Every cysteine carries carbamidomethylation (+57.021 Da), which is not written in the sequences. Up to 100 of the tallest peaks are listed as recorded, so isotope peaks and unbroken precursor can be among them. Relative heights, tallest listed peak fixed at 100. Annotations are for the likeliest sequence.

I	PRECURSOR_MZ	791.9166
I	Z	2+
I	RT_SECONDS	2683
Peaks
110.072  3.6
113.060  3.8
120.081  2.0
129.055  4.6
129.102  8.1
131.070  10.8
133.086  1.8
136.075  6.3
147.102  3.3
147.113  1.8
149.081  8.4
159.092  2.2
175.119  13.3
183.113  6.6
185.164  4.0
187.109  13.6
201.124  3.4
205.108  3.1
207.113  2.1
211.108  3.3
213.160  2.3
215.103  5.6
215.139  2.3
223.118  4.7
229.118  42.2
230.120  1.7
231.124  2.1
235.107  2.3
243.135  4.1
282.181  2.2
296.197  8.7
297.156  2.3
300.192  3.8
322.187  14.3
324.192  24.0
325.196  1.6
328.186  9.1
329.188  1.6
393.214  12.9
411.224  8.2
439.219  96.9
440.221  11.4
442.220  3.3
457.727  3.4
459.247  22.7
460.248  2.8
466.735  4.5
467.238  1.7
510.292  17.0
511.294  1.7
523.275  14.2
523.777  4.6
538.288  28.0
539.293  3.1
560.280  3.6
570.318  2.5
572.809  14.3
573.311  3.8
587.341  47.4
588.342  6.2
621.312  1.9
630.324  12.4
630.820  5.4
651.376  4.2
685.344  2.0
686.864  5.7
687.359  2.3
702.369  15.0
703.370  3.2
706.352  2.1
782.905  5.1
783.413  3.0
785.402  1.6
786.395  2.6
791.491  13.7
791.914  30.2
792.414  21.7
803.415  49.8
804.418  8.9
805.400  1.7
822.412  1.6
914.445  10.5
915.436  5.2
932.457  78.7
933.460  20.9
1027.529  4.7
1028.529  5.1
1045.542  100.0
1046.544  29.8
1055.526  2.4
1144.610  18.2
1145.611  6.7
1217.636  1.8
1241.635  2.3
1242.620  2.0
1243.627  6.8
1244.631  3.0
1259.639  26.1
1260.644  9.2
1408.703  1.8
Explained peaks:
1045.542	y8
439.219	b4
932.457	y7
803.415	y6
587.341	y4
229.118	int. ID
791.914	precursor++
1046.544	y8 isotope
538.288	b5
1259.639	y10
324.192	b3
459.247	y3
792.414	precursor++ isotope
933.460	y7 isotope
1144.610	y9
510.292	a5
702.369	y5
572.809	y9++
322.187	y2
523.275	y8++
187.109	int. DV-CO
175.119	y1
630.324	y10++
440.221	b4 isotope
914.445	y7-H2O
1260.644	y10 isotope
328.186	int. VID
804.418	y6 isotope
296.197	a3
411.224	a4
1243.627	b11-H2O
1145.611	y9 isotope
183.113	a2
588.342	y4 isotope
686.864	y11++
215.103	int. DV
630.820	y10++ isotope
915.436	y7-NH3
782.905	precursor-H2O++
1028.529	y8-H2O isotope
1027.529	y8-H2O
523.777	y8++ isotope
466.735	y7++
651.376	b6
243.135	int. LE
185.164	int. VI-CO
573.311	y9++ isotope
110.072	immonium H
201.124	int. ID-CO
457.727	y7-H2O++
211.108	b2
442.220	y3-NH3
703.370	y5 isotope
539.293	b5 isotope
1244.631	b11-H2O isotope
783.413	precursor-H2O++ isotope
460.248	y3 isotope
786.395	y6-NH3
570.318	y4-NH3
1241.635	y10-H2O
213.160	int. VI
215.139	int. LE-CO
1242.620	y10-NH3
685.344	y5-NH3
120.081	immonium F
621.312	y10-H2O++
1408.703	b12
230.120	int. ID isotope
511.294	a5 isotope
467.238	y7++ isotope
329.188	int. VID isotope
785.402	y6-H2O
325.196	b3 isotope
Putative peptide: [Gln->pyro-Glu]-QVIDVLETDKHFR (99%)
Mods: cyclisation to pyroglutamate on the N-terminus; Share of listed intensity explained: 89%; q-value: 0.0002; Neutral mass: 1581.819 Da

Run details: Species of origin: Homo sapiens. Sample details: material: cultured cells incubated with human plasma; treatment: human plasma and biotin (TurboID proximity labeling); extract: streptavidin pull-down of biotinylated proteins. For digestion, trypsin was used. How were the spectra acquired? On Q Exactive, using HCD.